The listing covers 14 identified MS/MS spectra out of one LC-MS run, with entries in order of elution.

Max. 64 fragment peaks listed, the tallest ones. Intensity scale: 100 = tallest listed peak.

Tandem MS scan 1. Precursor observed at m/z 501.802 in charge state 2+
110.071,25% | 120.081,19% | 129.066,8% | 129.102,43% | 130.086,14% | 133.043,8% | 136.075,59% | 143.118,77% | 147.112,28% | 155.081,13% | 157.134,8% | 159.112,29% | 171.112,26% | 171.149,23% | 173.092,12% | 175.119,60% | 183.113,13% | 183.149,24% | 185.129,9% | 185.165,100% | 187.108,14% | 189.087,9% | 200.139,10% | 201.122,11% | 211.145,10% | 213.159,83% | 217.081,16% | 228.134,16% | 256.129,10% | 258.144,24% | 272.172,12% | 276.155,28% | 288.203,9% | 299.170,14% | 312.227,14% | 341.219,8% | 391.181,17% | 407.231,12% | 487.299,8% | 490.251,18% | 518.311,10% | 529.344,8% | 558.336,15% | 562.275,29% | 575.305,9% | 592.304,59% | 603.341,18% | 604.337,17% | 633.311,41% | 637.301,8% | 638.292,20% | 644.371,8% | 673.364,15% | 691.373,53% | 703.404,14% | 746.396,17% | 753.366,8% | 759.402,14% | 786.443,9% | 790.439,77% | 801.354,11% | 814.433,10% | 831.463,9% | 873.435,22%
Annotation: 175.119 y_1 | 592.304 y_6 | 691.373 y_7 | 790.439 y_8 | 213.159 b_2 | 312.227 b_3 | 673.364 y_7-H2O | 185.165 a_2 | 258.144 internal VGT
Peptide matches:
#1 LVVVGTATSR (90%)
Formula: C43H79N13O14
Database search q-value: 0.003

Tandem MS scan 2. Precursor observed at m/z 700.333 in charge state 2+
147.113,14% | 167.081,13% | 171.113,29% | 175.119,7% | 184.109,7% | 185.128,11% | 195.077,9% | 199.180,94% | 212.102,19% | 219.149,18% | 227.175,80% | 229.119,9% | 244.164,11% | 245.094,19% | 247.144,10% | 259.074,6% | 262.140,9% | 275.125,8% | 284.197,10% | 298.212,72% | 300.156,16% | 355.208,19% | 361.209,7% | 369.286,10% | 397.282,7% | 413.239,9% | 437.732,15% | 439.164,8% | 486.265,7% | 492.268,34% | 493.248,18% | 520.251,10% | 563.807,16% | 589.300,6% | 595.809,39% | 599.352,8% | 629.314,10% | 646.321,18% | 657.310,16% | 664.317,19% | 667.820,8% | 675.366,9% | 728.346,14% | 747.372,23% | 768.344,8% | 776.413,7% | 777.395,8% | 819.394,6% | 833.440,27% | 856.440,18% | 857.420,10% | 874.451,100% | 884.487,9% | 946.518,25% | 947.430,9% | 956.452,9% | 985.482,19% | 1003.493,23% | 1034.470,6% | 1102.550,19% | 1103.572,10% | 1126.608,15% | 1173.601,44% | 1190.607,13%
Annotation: 147.113 y_1 | 244.164 y_2 | 486.265 y_5 | 599.352 y_6 | 884.487 y_9 | 259.074 b_2 | 195.077 b_2-CH4SO
Peptide matches:
#1 (-17.03)-QM(+15.99)EQGEVLAGNPK (90%)
Formula: C58H94N16O22S
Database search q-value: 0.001

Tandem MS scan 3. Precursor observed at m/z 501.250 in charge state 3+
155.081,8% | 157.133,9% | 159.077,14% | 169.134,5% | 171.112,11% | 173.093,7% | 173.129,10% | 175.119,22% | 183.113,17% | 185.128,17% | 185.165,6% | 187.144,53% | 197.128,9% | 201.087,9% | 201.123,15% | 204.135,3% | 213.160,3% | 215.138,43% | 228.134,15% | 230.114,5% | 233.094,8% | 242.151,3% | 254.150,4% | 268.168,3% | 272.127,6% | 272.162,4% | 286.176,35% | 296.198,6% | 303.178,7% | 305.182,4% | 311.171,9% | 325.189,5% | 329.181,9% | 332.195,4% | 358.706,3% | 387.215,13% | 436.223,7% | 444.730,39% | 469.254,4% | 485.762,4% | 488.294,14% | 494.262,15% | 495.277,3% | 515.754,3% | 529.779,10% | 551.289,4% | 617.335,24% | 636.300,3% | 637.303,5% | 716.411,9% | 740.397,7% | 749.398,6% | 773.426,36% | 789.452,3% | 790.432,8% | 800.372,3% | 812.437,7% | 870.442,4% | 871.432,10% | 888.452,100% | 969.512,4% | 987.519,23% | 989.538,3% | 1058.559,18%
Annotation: 204.135 y_2 | 332.195 y_4 | 469.254 y_5 | 812.437 y_8 | 515.754 y_10(2+) | 159.077 b_2 | 230.114 b_3
Peptide matches:
#1 SAAEIAM(+15.99)TELHAGGK (90%)
Formula: C62H104N18O23S
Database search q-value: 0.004

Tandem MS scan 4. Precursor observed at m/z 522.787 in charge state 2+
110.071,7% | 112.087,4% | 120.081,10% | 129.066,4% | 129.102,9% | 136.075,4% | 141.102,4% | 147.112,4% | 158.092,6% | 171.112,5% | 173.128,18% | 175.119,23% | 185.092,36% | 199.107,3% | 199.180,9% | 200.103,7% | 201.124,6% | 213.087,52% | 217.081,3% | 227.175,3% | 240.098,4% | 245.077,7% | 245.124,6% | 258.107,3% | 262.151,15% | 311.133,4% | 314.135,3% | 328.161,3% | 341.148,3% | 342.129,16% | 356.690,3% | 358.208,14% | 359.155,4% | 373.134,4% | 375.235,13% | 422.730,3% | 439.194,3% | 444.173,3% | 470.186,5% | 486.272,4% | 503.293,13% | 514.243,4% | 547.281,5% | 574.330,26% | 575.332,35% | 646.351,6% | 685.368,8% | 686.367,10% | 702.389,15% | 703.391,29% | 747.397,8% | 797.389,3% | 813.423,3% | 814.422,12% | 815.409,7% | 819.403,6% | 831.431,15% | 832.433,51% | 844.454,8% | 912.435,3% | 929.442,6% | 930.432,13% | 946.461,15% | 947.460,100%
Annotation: 175.119 y_1 | 375.235 y_3 | 547.281 y_5 | 646.351 y_6 | 747.397 y_7 | 844.454 y_8 | 422.730 y_8(2+) | 201.124 b_2 | 158.092 y_1-NH3 | 358.208 y_3-NH3 | 173.128 a_2 | 112.087 immonium R-NH3
Peptide matches:
#1 TVPTVGDSLR (90%)
Formula: C44H77N13O16
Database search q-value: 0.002

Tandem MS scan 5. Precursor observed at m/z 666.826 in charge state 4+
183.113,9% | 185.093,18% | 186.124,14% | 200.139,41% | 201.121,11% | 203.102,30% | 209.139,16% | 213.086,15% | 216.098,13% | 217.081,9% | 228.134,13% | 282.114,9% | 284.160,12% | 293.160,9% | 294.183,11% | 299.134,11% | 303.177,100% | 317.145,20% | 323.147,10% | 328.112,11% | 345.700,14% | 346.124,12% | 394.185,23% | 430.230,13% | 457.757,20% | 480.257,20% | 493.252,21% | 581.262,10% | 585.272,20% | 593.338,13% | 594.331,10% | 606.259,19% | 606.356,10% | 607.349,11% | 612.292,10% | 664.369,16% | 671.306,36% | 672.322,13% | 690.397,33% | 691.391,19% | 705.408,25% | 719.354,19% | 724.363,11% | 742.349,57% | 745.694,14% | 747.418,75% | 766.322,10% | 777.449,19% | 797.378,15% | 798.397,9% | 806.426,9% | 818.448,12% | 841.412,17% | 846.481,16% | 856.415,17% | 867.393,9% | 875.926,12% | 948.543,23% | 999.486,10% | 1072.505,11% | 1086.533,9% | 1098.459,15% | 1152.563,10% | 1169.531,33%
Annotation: 303.177 y_2 | 606.259 y_5 | 719.354 y_6 | 856.415 y_7 | 1169.531 y_10 | 585.272 y_10(2+) | 766.322 y_13(2+) | 745.694 y_20(3+) | 203.102 b_2 | 317.145 b_3 | 430.230 b_4 | 185.093 b_2-H2O | 299.134 b_3-H2O | 284.160 internal PVS
Peptide matches:
#1 TTNLPVSHGIINM(+15.99)TPTDHLGMDQR (90%)
Formula: C111H182N34O38S2
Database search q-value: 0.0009

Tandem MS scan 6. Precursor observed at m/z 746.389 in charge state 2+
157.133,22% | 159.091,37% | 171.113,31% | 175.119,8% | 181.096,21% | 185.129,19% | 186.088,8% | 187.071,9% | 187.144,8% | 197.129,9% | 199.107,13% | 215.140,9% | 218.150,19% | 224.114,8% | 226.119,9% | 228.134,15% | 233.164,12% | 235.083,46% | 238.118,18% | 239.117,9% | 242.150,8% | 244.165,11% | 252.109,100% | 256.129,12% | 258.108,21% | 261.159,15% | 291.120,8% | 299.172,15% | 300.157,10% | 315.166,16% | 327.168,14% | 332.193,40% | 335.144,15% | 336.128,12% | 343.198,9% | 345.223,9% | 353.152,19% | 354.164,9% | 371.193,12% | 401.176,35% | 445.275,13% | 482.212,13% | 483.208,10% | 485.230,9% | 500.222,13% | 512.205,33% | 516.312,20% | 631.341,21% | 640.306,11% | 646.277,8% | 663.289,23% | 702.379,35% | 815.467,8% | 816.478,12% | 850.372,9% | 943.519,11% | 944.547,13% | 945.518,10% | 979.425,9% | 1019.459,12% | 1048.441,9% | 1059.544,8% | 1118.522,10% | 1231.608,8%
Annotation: 175.119 y_1 | 345.223 y_3 | 1019.459 y_9 | 1118.522 y_10 | 1231.608 y_11 | 261.159 b_2 | 233.164 a_2
Peptide matches:
#1 FLLVEEETADGLR (90%)
Formula: C66H106N16O23
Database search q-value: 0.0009

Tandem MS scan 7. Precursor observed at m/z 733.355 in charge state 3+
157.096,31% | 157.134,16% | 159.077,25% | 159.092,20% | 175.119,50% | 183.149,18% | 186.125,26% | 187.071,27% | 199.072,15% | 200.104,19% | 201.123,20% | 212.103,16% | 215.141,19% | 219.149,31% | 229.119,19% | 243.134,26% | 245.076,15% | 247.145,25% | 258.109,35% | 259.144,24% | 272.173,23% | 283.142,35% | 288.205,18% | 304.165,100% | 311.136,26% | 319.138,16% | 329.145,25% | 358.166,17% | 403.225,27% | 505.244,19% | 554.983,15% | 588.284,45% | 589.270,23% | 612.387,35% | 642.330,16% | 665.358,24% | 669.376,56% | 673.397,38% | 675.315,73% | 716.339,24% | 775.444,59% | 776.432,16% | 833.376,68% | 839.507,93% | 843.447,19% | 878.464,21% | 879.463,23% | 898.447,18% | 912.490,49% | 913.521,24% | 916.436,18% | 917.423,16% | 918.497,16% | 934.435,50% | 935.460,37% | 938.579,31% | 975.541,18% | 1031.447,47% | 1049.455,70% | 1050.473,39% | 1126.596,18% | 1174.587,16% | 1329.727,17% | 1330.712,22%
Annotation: 175.119 y_1 | 588.284 y_5 | 675.315 y_6 | 833.376 y_8 | 934.435 y_9 | 1049.455 y_10 | 157.096 b_2 | 304.165 b_3 | 1031.447 y_10-H2O | 319.138 internal GFN | 329.145 internal NVD
Peptide matches:
#1 GVFVLESGFNVDTGTSGQNNR (90%)
Formula: C93H144N28O34
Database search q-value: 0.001

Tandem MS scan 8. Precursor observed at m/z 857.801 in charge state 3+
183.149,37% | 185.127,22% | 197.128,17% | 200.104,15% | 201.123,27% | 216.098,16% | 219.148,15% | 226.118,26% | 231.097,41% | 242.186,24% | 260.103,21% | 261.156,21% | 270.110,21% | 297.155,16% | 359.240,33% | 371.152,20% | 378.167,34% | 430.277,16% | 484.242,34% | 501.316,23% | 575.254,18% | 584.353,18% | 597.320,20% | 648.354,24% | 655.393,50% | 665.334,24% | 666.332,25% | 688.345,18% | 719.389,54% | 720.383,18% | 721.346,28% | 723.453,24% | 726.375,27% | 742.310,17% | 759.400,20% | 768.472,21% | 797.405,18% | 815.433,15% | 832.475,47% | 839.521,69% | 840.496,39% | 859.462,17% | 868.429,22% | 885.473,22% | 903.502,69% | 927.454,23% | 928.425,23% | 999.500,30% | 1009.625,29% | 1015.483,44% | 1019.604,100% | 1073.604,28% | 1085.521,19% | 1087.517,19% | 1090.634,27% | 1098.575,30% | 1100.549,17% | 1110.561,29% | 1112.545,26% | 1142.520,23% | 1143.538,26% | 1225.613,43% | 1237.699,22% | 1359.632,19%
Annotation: 359.240 y_3 | 430.277 y_4 | 501.316 y_5 | 648.354 y_6 | 719.389 y_7 | 832.475 y_8 | 903.502 y_9 | 1073.604 y_11 | 242.186 b_2 | 584.353 y_6-CH4SO | 655.393 y_7-CH4SO | 768.472 y_8-CH4SO | 815.433 y_8-NH3 | 1098.575 b_23-NH3(2+) | 270.110 internal PGD | 484.242 internal PGDTL | 597.320 internal PGDTLI
Peptide matches:
#1 IKPGDTLIEATSGNTGIALAM(+15.99)AAAIR (90%)
Formula: C110H191N31O37S
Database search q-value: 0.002

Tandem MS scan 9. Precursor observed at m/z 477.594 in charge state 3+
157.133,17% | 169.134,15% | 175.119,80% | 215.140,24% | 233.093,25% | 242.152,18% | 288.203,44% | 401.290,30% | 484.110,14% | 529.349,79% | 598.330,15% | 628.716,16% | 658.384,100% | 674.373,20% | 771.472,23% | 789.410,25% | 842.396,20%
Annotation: 175.119 y_1 | 288.203 y_2 | 401.290 y_3 | 529.349 y_4 | 658.384 y_5 | 771.472 y_6 | 242.152 internal QL
Peptide matches:
#1 GPM(+15.99)VTSALEQLLR (99%)
Formula: C61H107N17O20S
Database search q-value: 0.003

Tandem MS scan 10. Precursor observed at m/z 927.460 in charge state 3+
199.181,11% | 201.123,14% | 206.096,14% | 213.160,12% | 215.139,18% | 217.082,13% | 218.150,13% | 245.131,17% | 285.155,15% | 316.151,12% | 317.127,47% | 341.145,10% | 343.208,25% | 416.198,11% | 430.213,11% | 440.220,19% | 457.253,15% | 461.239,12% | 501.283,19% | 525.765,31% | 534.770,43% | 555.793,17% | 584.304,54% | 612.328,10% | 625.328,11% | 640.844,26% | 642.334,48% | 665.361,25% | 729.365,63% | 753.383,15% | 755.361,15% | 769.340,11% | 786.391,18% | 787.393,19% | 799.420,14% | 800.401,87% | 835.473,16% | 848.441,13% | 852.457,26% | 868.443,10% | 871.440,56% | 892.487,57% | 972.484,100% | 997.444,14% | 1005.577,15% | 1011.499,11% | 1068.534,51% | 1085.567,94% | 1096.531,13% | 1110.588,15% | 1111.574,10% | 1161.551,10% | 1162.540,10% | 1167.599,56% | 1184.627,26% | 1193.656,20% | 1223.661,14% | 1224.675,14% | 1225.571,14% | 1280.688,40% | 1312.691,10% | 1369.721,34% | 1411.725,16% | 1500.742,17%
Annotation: 218.150 y_2 | 665.361 y_6 | 835.473 y_8 | 892.487 y_9 | 1005.577 y_10 | 1193.656 y_12 | 799.420 b_8 | 201.123 y_2-NH3 | 1161.551 y_23-NH3(2+) | 199.181 a_2
Peptide matches:
#1 LLQSASQAVSDEDGWSTLGGIGNYIAK (90%)
Formula: C121H190N32O43
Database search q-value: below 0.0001

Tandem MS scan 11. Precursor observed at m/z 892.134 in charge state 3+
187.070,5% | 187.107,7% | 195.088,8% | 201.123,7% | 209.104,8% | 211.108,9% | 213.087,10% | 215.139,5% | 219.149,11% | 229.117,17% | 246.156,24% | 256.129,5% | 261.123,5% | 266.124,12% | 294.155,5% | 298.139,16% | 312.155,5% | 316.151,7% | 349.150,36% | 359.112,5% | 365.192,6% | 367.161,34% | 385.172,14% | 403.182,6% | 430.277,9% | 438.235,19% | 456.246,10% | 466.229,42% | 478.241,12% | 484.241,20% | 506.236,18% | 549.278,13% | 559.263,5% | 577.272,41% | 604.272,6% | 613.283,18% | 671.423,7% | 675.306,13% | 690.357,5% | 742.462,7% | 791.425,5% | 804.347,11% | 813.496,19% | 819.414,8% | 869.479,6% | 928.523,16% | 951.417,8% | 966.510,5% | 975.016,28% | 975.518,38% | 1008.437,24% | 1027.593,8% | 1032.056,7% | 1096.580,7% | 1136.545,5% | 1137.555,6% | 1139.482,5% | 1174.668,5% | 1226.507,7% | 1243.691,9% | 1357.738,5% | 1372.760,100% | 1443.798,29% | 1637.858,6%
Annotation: 246.156 y_2 | 430.277 y_4 | 671.423 y_6 | 742.462 y_7 | 813.496 y_8 | 928.523 y_9 | 1027.593 y_10 | 1174.668 y_11 | 1372.760 y_13 | 1443.798 y_14 | 975.016 y_19(2+) | 211.108 b_2 | 298.139 b_3 | 385.172 b_4 | 484.241 b_5 | 613.283 b_6 | 456.246 y_9-NH3(2+) | 966.510 y_19-NH3(2+) | 367.161 b_4-H2O | 466.229 b_5-H2O | 187.070 internal DA | 187.107 internal VS | 195.088 internal GH | 201.123 internal VE-CO | 209.104 internal HA | 213.087 internal PD | 229.117 internal VE | 266.124 internal GHA | 294.155 internal VGH | 312.155 internal PDV | 316.151 internal SVE | 365.192 internal VGHA | 403.182 internal SSVE | 506.236 internal PDVGH | 577.272 internal PDVGHA | 975.518 y_19(2+) 13C
Peptide matches:
#1 (-17.03)-QVSSVEIPDVGHAPTFVDAAQIAIAR (99%)
Formula: C119H188N32O38
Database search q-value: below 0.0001

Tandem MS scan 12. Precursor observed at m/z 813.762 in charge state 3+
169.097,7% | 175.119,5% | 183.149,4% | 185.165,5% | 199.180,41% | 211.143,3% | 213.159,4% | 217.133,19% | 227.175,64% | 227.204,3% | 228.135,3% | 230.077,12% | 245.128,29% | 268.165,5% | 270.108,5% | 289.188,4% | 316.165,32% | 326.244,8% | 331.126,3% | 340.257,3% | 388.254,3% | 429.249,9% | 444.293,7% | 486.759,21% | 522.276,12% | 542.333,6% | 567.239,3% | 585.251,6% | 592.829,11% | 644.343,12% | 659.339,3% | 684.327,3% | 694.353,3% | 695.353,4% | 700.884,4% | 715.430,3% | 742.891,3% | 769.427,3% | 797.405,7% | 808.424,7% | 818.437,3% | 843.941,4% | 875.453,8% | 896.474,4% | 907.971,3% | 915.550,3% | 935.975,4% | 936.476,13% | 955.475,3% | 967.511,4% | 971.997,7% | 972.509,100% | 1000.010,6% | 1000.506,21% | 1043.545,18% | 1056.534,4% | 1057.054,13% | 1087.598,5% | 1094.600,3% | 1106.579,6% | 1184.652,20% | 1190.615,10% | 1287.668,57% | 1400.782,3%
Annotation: 289.188 y_3 | 388.254 y_4 | 715.430 y_7 | 915.550 y_9 | 1087.598 y_11 | 1184.652 y_12 | 592.829 y_12(2+) | 230.077 b_2 | 331.126 b_3
Peptide matches:
#1 DNTPAVINMSIVPGDTVDVIVAAK (90%)
Formula: C106H179N27O36S
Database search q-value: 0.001
Probable co-eluting peptide: LIIPFAPGGTTDIVGR [z=2] - 175.119 y_1 | 227.175 b_2 | 340.257 b_3 | 444.293 y_4 | 818.437 y_8 | 875.453 y_9 | 972.509 y_10 | 1043.545 y_11 | 1190.615 y_12 | 1287.668 y_13

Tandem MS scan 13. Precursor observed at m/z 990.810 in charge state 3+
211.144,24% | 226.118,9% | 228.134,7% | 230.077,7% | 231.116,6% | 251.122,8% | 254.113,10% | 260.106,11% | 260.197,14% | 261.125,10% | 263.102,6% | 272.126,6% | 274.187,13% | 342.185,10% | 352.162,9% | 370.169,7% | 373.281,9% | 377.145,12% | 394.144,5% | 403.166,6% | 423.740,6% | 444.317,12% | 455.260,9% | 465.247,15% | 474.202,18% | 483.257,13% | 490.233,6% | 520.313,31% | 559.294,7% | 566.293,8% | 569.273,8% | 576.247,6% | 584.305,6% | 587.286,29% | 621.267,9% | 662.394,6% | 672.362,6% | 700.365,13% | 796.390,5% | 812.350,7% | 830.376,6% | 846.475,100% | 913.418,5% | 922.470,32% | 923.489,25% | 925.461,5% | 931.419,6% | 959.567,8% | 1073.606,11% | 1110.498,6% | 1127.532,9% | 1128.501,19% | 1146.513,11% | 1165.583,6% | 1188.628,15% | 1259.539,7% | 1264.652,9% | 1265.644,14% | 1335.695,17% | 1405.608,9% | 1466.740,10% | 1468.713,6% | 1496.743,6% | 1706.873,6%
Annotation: 260.197 y_2 | 373.281 y_3 | 444.317 y_4 | 662.394 y_6 | 846.475 y_8 | 423.740 y_8(2+) | 959.567 y_9 | 1073.606 y_10 | 1188.628 y_11 | 1335.695 y_12 | 1466.740 y_13 | 370.169 b_5 | 483.257 b_6 | 584.305 b_7 | 830.376 b_9 | 931.419 b_10 | 1146.513 b_13 | 1405.608 b_15 | 1127.532 y_21-H2O(2+) | 352.162 b_5-H2O | 465.247 b_6-H2O | 566.293 b_7-H2O | 913.418 b_10-H2O | 1128.501 b_13-H2O | 1259.539 b_14-H2O | 455.260 a_6 | 211.144 internal LP | 226.118 internal GPA | 228.134 internal QV | 230.077 internal DN | 231.116 internal VM | 254.113 internal PSS-H2O | 260.106 internal MQ | 263.102 internal FD | 272.126 internal PSS | 377.145 internal FDN | 394.144 internal MFD | 403.166 internal PSSM | 474.202 internal PSSMA | 490.233 internal FDNL | 587.286 internal PSSMAL
Peptide matches:
#1 GSGPALTDMTGGTMQVMFDNLPSSMALIK (99%)
Formula: C126H208N32O42S4
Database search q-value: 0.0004

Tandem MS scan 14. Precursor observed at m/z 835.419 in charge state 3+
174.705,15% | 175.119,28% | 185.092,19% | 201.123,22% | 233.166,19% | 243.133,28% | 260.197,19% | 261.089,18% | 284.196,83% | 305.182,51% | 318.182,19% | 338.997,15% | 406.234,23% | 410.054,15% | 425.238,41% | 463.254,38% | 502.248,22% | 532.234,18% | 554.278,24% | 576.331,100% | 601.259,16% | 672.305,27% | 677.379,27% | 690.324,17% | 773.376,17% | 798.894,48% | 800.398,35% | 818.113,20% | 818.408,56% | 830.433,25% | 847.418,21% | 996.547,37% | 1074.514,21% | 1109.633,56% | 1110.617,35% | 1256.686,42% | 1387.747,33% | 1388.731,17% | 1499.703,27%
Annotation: 175.119 y_1 | 677.379 y_6 | 1499.703 y_13 | 798.894 y_14(2+) | 847.418 y_15(2+) | 425.238 b_4 | 554.278 b_5
Peptide matches:
#1 (-17.03)-QLSLELGSPPPSTFENFFVAANR (90%)
Formula: C115H170N28O35
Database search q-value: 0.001

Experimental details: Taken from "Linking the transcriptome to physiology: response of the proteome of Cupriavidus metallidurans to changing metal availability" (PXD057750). The sample was prepared from Cupriavidus metallidurans CH34. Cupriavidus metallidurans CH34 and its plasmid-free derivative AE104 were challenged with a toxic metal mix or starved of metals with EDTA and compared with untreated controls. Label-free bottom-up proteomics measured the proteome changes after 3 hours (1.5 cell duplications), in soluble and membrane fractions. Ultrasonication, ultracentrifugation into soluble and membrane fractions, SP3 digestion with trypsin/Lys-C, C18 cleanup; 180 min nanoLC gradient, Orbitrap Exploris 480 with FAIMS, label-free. The sample: medium: Tris-buffered mineral salt medium with sodium gluconate. Enzymatic digestion was performed using trypsin. Tandem mass spectra were obtained on Orbitrap Exploris 480 by means of HCD fragmentation.